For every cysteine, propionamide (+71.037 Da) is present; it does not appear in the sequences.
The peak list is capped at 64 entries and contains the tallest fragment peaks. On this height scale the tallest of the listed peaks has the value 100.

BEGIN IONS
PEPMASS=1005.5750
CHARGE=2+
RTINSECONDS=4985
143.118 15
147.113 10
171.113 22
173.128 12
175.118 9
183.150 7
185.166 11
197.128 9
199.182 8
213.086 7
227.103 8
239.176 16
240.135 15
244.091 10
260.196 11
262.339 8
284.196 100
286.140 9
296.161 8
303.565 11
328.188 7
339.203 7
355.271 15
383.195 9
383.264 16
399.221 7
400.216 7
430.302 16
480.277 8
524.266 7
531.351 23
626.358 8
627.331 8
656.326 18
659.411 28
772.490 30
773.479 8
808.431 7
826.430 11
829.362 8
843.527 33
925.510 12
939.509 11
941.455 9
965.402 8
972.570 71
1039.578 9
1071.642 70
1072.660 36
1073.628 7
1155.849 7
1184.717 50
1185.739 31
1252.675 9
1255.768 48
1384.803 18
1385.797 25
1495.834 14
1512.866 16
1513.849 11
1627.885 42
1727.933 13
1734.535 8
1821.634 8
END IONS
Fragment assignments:
147.11 → y1
260.20 → y2
430.30 → y4
531.35 → y5
659.41 → y6
772.49 → y7
843.53 → y8
972.57 → y9
1071.64 → y10
1184.72 → y11
1255.77 → y12
1384.80 → y13
1512.87 → y14
1627.89 → y15
171.11 → b2
284.20 → b3
383.26 → b4
626.36 → b6
826.43 → b8
939.51 → b9
355.27 → y3-H2O
1495.83 → y14-NH3
480.28 → b5-H2O
808.43 → b8-H2O
143.12 → a2
244.09 → int DQ
328.19 → int LVD
400.22 → int LQTG
1385.80 → y13 iso1
Peptide matches:
1. GLLVDQEALVEALQTGLIK - 99%
Mods: none
Molecular formula: C90H156N22O29
Calculated mass: 2009.1409 Da
Explained intensity: 66%
Bond coverage: 16 of 18
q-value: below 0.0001

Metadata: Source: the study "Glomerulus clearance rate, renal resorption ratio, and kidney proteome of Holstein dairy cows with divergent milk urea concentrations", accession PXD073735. Sample: Bos taurus. Sample details: strain: German Holstein; material: kidney cortex and medulla; medium: total mixed ration, 15% crude protein. Proteins were subjected to digestion with trypsin. The measurements were made on Q Exactive HF.